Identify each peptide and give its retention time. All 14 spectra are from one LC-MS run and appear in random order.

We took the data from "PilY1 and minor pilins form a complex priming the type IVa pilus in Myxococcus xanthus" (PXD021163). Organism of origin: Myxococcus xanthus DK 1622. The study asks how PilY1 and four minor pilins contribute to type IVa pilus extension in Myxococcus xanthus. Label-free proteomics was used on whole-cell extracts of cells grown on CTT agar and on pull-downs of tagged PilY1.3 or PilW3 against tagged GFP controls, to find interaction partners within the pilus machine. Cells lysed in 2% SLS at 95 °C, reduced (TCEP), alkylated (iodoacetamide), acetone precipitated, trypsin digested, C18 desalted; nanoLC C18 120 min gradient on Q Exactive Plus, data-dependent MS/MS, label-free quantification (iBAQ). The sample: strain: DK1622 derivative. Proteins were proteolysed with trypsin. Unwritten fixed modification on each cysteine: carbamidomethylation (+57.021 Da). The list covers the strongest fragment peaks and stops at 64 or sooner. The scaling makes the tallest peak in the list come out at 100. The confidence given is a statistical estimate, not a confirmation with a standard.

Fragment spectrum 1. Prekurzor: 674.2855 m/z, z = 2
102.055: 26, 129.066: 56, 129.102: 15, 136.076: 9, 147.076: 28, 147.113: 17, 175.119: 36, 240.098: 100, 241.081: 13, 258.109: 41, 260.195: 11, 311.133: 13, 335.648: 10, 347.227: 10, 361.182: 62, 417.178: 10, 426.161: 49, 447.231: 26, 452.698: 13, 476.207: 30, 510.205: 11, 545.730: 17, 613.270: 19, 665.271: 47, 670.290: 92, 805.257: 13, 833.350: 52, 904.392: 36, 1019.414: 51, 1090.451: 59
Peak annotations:
175.119	y(1)
361.182	y(3)
476.207	y(4)
613.270	y(5)
670.290	y(6)
335.648	y(6)++
833.350	y(7)
417.178	y(7)++
904.392	y(8)
452.698	y(8)++
1019.414	y(9)
510.205	y(9)++
1090.451	y(10)
545.730	y(10)++
258.109	b(2)
240.098	b(2)-H2O
241.081	b(2)-NH3
311.133	b(3)-H2O
426.161	b(4)-H2O
102.055	a(1)
665.271	precursor-H2O++
136.076	Imm-Y
Hits: {"EQADAYGHDGER": "90%"}
tR = 6.7 min

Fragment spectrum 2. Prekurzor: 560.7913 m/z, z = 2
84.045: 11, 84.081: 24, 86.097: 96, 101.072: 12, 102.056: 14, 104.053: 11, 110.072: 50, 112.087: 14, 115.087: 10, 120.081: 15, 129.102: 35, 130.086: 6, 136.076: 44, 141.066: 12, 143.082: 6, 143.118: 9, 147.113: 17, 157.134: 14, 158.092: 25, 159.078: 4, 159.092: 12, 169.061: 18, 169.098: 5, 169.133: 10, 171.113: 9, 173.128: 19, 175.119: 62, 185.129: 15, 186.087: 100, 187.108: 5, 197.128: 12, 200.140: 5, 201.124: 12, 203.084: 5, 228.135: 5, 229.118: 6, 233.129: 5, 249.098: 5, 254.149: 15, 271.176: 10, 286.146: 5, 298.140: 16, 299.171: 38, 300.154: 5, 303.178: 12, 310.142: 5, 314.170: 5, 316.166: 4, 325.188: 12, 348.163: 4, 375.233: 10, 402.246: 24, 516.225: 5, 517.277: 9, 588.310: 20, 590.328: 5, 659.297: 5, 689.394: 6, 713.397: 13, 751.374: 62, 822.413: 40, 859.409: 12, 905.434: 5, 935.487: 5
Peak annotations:
175.119	y(1)
303.178	y(3)
402.246	y(4)
517.277	y(5)
588.310	y(6)
751.374	y(7)
822.413	y(8)
935.487	y(9)
186.087	b(2)
299.171	b(3)
169.061	b(2)-NH3
158.092	a(2)
271.176	a(3)
143.118	VA-CO internal
157.134	LA-CO internal
171.113	VA internal
185.129	LA internal
200.140	NL-CO internal
228.135	NL internal
86.097	Imm-L/I
112.087	Imm-R-NH3
136.076	Imm-Y
Hits: {"ANLAYADVAGR": "99%"}
tR = 34.8 min

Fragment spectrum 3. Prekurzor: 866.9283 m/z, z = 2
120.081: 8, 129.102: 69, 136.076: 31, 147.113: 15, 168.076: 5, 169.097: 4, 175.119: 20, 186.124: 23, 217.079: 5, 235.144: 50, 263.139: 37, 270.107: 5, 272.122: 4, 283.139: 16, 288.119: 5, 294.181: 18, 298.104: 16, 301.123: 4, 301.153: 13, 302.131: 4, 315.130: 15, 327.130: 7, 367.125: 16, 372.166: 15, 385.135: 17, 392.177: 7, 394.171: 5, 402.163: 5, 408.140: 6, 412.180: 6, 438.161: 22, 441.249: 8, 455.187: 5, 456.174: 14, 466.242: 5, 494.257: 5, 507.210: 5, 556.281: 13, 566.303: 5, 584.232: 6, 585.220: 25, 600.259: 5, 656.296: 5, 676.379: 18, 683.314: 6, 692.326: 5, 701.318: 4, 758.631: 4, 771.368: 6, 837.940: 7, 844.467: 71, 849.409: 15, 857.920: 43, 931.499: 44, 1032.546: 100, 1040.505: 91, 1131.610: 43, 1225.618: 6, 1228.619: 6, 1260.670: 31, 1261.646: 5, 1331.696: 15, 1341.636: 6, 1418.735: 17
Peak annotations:
175.119	y(1)
466.242	y(3)
676.379	y(5)
844.467	y(7)
931.499	y(8)
1032.546	y(9)
1131.610	y(10)
1260.670	y(11)
1331.696	y(12)
1418.735	y(13)
315.130	b(3)
402.163	b(4)
701.318	b(7)
168.076	b(2)-H2O
298.104	b(3)-NH3
385.135	b(4)-NH3
455.187	b(5)-H2O
456.174	b(5)-NH3
584.232	b(6)-H2O
585.220	b(6)-NH3
857.920	precursor-H2O++
169.097	PA internal
270.107	ESA-H2O internal
288.119	ESA internal
136.076	Imm-Y
Hits: {"QGESAEVTSPAPIQYR": "99%"}
tR = 40.8 min

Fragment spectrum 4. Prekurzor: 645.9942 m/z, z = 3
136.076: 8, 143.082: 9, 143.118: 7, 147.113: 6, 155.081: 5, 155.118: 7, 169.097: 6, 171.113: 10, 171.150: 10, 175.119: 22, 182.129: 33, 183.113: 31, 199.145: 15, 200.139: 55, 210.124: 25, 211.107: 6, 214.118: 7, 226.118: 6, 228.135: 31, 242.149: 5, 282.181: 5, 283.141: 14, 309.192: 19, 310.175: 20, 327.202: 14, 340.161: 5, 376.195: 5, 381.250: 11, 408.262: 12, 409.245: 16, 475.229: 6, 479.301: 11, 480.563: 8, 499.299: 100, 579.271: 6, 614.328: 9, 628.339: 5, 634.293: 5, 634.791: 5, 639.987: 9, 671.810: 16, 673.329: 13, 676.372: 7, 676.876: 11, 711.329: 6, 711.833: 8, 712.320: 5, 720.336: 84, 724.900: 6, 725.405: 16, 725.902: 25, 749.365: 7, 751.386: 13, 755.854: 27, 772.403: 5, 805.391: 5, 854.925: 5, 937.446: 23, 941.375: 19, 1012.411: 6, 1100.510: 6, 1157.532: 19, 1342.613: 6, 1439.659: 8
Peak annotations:
175.119	y(1)
499.299	y(5)
614.328	y(6)
751.386	y(7)
376.195	y(7)++
937.446	y(9)
1100.510	y(10)
1157.532	y(11)
579.271	y(11)++
1342.613	y(13)
671.810	y(13)++
1439.659	y(14)
720.336	y(14)++
755.854	y(15)++
805.391	y(16)++
854.925	y(17)++
228.135	b(2)
327.202	b(3)
634.293	y(12)-H2O++
634.791	y(12)-NH3++
711.329	y(14)-H2O++
210.124	b(2)-H2O
211.107	b(2)-NH3
309.192	b(3)-H2O
310.175	b(3)-NH3
408.262	b(4)-H2O
409.245	b(4)-NH3
479.301	b(5)-H2O
200.139	a(2)
639.987	precursor-H2O+++
143.118	VA-CO internal
155.081	PG internal
169.097	AP internal
171.113	VA internal
171.150	VV-CO internal
199.145	VV internal
226.118	APG internal
283.141	PGQ internal
340.161	PGQG internal
136.076	Imm-Y
711.833	y(14)-H2O++ iso1
Hits: {"QVVVAPGQGYGEHDPAGVR": "99%"}
tR = 35.0 min

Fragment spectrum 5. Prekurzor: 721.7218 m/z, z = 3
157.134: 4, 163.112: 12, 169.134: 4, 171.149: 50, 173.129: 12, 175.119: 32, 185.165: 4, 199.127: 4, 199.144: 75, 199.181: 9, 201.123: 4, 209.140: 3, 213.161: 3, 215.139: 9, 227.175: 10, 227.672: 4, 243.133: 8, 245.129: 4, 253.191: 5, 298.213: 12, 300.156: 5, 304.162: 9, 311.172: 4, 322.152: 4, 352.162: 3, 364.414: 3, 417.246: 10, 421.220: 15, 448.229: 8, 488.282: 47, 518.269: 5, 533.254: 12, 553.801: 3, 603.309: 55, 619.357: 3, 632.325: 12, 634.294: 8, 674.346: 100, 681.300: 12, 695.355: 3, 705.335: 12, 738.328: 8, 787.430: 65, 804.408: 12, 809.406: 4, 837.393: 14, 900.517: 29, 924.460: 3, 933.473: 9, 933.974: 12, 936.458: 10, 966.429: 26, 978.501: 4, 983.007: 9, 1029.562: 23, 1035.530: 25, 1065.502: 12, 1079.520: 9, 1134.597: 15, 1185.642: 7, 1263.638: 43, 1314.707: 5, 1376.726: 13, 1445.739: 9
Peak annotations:
175.119	y(1)
304.162	y(2)
417.246	y(3)
488.282	y(4)
603.309	y(5)
674.346	y(6)
787.430	y(7)
900.517	y(8)
1029.562	y(9)
1185.642	y(11)
1445.739	y(13)
933.473	y(17)++
983.007	y(18)++
199.144	b(2)
298.213	b(3)
619.357	b(6)
978.501	b(9)
1035.530	b(10)
518.269	b(10)++
1134.597	b(11)
1263.638	b(12)
632.325	b(12)++
1376.726	b(13)
171.149	a(2)
199.181	LL-CO internal
215.139	EL-CO internal
227.175	LL internal
243.133	EL internal
300.156	LAD internal
322.152	PSH internal
421.220	VPSH internal
681.300	PSHVME internal
933.974	y(17)++ iso1
Hits: {"VVVPSHVMEGVELLADALER": "99%"}
tR = 116.0 min

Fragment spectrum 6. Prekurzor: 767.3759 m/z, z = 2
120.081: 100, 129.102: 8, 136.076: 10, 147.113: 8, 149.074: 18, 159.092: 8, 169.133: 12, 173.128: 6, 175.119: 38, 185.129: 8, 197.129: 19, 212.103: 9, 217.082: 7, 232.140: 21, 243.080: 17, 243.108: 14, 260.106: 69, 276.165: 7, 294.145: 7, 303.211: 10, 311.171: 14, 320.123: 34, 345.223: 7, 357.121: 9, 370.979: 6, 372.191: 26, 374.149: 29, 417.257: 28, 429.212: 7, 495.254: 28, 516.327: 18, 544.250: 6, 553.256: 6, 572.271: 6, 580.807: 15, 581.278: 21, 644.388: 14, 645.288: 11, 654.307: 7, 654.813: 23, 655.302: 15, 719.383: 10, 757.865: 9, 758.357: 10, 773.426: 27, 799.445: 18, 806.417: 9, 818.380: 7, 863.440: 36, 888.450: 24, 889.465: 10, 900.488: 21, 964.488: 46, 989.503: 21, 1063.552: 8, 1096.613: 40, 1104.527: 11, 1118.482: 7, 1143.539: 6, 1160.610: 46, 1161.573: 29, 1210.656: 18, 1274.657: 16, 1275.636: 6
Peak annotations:
175.119	y(1)
232.140	y(2)
345.223	y(3)
719.383	y(7)
806.417	y(8)
863.440	y(9)
964.488	y(10)
1063.552	y(11)
1160.610	y(12)
580.807	y(12)++
1274.657	y(13)
260.106	b(2)
374.149	b(3)
799.445	y(9)-CH4SO
900.488	y(10)-CH4SO
1096.613	y(12)-CH4SO
1210.656	y(13)-CH4SO
243.080	b(2)-NH3
357.121	b(3)-NH3
311.171	NPV internal
Hits: {"MQNPVTGSGGM(+15.99)LIGR": "99%"}
tR = 46.6 min

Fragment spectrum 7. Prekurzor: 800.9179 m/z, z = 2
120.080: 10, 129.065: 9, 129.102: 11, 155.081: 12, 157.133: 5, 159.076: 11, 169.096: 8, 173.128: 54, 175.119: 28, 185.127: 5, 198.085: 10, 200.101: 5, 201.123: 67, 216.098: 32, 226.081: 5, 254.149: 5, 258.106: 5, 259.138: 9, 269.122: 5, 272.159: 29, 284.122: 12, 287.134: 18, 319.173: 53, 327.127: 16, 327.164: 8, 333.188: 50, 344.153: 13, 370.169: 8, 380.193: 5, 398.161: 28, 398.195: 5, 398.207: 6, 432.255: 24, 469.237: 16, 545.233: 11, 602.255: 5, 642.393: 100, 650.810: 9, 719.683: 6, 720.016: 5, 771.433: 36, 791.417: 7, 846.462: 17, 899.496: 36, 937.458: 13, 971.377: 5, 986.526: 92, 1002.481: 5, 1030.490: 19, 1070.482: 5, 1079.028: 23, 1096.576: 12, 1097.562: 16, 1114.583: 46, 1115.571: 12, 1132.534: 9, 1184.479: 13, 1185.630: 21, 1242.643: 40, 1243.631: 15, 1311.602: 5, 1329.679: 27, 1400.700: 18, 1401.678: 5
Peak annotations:
175.119	y(1)
319.173	y(3)
432.255	y(4)
642.393	y(6)
771.433	y(7)
899.496	y(8)
986.526	y(9)
1114.583	y(10)
1185.630	y(11)
1242.643	y(12)
1329.679	y(13)
1400.700	y(14)
201.123	b(2)
272.159	b(3)
1096.576	y(10)-H2O
1097.562	y(10)-NH3
254.149	b(3)-H2O
398.207	b(5)-H2O
469.237	b(6)-H2O
173.128	a(2)
129.065	GA internal
157.133	LA-CO internal
159.076	AS internal
185.127	LA internal
198.085	QS-H2O internal
200.101	AQ internal
216.098	QS internal
258.106	QE internal
269.122	AQS-H2O internal
287.134	AQS internal
Hits: {"SLASGAQSQEPILGSR": "99%"}
tR = 40.7 min

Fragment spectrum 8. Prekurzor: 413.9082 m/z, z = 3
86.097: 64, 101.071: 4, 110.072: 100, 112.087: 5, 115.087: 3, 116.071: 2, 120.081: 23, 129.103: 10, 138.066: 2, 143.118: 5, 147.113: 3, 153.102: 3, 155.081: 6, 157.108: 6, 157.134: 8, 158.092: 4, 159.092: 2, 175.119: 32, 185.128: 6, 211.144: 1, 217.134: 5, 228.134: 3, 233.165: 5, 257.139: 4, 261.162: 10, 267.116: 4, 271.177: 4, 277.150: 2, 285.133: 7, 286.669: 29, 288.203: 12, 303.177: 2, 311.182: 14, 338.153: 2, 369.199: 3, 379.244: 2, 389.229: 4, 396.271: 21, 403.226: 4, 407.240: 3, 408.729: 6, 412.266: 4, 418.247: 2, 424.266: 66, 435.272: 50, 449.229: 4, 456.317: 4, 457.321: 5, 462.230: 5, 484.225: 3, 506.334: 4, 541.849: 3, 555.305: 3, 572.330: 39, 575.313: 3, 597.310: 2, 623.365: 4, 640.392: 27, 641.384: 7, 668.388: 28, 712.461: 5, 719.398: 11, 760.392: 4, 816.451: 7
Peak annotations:
175.119	y(1)
288.203	y(2)
435.272	y(3)
572.330	y(4)
286.669	y(4)++
719.398	y(5)
816.451	y(6)
408.729	y(6)++
311.182	b(3)
424.266	b(4)
261.162	b(5)++
668.388	b(6)
403.226	b(7)++
157.108	y(1)-H2O
158.092	y(1)-NH3
271.177	y(2)-NH3
418.247	y(3)-NH3
555.305	y(4)-NH3
407.240	b(4)-NH3
396.271	a(4)
640.392	a(6)
155.081	PG internal
211.144	LP internal
257.139	FH-CO internal
285.133	FH internal
86.097	Imm-L/I
110.072	Imm-H
112.087	Imm-R-NH3
120.081	Imm-F
Hits: {"RPGLPFHFLR": "99%"}
tR = 57.9 min

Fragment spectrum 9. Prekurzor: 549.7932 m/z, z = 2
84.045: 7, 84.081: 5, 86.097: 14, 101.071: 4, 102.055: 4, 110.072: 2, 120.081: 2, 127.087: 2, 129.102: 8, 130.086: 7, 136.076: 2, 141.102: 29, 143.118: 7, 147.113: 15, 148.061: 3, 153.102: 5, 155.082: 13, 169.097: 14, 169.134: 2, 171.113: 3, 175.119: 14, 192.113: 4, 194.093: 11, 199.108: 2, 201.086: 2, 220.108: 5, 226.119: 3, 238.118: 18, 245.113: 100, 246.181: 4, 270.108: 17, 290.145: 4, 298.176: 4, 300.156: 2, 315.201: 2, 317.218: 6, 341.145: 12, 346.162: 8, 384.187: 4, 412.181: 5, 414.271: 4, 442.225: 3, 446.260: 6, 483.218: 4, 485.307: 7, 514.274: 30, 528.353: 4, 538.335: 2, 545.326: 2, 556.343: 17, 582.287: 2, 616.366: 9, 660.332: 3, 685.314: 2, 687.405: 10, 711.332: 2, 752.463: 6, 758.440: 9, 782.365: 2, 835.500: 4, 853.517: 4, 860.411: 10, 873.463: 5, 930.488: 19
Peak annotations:
147.113	y(1)
246.181	y(2)
317.218	y(3)
446.260	y(4)
545.326	y(5)
616.366	y(6)
687.405	y(7)
758.440	y(8)
873.463	y(9)
930.488	y(10)
514.274	y(11)++
169.097	b(2)
226.119	b(3)
341.145	b(4)
412.181	b(5)
483.218	b(6)
782.365	b(9)
129.102	y(1)-H2O
130.086	y(1)-NH3
141.102	a(2)
384.187	a(5)
270.108	PGD internal
300.156	AVE internal
84.045	Imm-E-H2O
84.081	Imm-K-NH3
102.055	Imm-E
Hits: {"APGDAAAVEAVK": "99%"}
tR = 25.3 min

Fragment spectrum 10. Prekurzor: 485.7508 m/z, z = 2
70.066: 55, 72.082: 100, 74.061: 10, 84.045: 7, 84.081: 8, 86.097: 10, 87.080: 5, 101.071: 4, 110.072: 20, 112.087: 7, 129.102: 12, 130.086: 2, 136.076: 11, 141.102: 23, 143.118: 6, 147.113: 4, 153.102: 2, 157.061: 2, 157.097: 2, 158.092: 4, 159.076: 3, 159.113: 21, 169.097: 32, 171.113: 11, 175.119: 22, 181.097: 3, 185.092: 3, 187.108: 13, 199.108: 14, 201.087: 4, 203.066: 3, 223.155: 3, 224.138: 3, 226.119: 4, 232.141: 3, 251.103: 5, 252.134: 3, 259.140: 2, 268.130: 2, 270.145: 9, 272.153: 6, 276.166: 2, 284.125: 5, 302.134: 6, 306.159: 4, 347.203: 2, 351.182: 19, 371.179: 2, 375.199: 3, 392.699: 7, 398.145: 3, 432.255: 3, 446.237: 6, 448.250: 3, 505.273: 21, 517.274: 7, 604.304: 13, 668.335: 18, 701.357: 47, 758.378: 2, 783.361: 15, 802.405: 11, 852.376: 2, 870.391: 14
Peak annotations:
175.119	y(1)
375.199	y(3)
446.237	y(4)
517.274	y(5)
259.140	y(5)++
604.304	y(6)
701.357	y(7)
351.182	y(7)++
802.405	y(8)
169.097	b(2)
270.145	b(3)
158.092	y(1)-NH3
392.699	y(8)-H2O++
252.134	b(3)-H2O
141.102	a(2)
70.066	Imm-P
74.061	Imm-T
84.045	Imm-E-H2O
112.087	Imm-R-NH3
Hits: {"APTPSAAAER": "99%"}
Probable co-eluting peptide: VSDYGTATR/2 at m/z 485.24, with b(2) 187.108, y(2) 276.166, b(3) 302.134, y(3) 347.203, y(4) 448.250, y(5) 505.273, y(6) 668.335, y(7) 783.361, y(8) 870.391
tR = 10.5 min

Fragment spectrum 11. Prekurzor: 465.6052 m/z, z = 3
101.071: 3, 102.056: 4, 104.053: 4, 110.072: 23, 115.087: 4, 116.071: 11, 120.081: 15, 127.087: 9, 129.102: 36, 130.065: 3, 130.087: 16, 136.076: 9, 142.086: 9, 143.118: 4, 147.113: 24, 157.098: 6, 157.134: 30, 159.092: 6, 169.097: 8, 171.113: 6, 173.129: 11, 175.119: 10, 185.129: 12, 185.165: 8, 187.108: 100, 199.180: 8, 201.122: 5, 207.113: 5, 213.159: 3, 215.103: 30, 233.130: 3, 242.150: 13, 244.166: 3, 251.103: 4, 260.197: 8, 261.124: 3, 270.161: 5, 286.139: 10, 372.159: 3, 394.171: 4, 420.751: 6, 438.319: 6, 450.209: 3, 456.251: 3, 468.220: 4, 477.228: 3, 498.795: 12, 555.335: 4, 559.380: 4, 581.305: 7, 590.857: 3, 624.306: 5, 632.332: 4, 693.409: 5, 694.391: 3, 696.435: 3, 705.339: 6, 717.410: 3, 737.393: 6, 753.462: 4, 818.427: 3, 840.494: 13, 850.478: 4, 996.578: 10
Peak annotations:
147.113	y(1)
260.197	y(2)
559.380	y(5)
696.435	y(6)
753.462	y(7)
840.494	y(8)
420.751	y(8)++
996.578	y(10)
498.795	y(10)++
555.335	y(11)++
590.857	y(12)++
215.103	b(2)
286.139	b(3)
129.102	y(1)-H2O
130.087	y(1)-NH3
187.108	a(2)
143.118	VA-CO internal
157.098	GV internal
157.134	AI-CO internal
171.113	VA internal
185.129	AI internal
185.165	VI-CO internal
213.159	VI internal
242.150	AIG internal
110.072	Imm-H
Hits: {"DVAIGVSGHSVIIK": "99%"}
tR = 55.8 min

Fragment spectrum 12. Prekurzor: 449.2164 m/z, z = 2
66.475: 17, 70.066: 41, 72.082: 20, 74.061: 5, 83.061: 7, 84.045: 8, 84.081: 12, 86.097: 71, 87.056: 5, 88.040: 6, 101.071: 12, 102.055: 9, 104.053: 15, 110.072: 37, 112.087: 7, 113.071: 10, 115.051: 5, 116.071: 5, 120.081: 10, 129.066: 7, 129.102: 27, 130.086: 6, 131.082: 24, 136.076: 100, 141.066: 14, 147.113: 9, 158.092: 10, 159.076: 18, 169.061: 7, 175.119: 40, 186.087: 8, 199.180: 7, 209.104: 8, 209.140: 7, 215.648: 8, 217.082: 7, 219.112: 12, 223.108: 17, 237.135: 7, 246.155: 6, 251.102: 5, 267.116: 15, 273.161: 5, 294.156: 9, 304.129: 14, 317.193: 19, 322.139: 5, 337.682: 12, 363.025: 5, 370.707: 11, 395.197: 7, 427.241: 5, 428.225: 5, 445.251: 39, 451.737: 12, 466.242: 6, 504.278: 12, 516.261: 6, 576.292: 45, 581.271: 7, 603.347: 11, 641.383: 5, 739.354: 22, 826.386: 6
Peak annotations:
175.119	y(1)
246.155	y(2)
317.193	y(3)
445.251	y(4)
576.292	y(5)
739.354	y(6)
826.386	y(7)
159.076	b(2)
322.139	b(3)
158.092	y(1)-NH3
427.241	y(4)-H2O
428.225	y(4)-NH3
141.066	b(2)-H2O
304.129	b(3)-H2O
131.082	a(2)
223.108	SY-CO internal
251.102	SY internal
84.045	Imm-Q-NH3
101.071	Imm-Q
104.053	Imm-M
112.087	Imm-R-NH3
136.076	Imm-Y
Hits: {"ASYMQAAR": "99%"}
tR = 15.2 min

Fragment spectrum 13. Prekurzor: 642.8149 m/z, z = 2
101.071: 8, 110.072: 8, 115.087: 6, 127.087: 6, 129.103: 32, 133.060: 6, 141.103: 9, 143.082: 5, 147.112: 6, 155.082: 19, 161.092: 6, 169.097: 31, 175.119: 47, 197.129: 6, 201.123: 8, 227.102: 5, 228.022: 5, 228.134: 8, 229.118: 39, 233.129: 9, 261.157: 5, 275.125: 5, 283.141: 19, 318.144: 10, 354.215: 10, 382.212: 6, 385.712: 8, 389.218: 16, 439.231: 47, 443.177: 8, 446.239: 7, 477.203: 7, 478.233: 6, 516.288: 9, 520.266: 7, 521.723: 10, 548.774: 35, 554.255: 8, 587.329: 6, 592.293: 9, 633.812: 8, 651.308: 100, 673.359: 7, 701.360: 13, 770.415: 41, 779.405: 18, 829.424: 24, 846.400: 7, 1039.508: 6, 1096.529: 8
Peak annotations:
175.119	y(1)
439.231	y(3)
554.255	y(4)
651.308	y(5)
779.405	y(6)
1039.508	y(8)
520.266	y(8)++
1096.529	y(9)
548.774	y(9)++
592.293	y(10)++
846.400	b(8)
161.092	a(2)
633.812	precursor-H2O++
127.087	GP-CO internal
155.082	GP internal
318.144	GPY internal
389.218	PYK internal
446.239	GPYK internal
Hits: {"TSGPYKPDTYR": "99%"}
tR = 14.5 min

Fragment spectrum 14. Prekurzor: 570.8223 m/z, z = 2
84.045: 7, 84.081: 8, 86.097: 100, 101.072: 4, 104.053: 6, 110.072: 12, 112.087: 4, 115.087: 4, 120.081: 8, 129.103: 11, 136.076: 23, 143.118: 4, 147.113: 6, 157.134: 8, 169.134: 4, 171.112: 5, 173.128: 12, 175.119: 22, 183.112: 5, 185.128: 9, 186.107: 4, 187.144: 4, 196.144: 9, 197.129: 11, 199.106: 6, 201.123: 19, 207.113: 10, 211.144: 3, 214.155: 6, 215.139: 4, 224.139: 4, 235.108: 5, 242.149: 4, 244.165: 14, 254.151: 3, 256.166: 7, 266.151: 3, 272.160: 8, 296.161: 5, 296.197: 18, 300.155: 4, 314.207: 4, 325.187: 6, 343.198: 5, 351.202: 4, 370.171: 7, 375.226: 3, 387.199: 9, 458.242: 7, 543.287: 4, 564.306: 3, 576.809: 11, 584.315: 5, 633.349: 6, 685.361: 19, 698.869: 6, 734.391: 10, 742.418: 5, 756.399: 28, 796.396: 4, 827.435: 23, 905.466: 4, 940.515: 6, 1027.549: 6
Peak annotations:
175.119	y(1)
387.199	y(3)
685.361	y(6)
756.399	y(7)
827.435	y(8)
940.515	y(9)
1027.549	y(10)
201.123	b(2)
314.207	b(3)
370.171	y(3)-NH3
183.112	b(2)-H2O
296.197	b(3)-H2O
173.128	a(2)
157.134	LA-CO internal
185.128	LA internal
254.151	SLA-H2O internal
256.166	LAA internal
272.160	SLA internal
343.198	SLAA internal
86.097	Imm-L/I
112.087	Imm-R-NH3
Hits: {"LSLAAINAPDR": "99%"}
tR = 51.6 min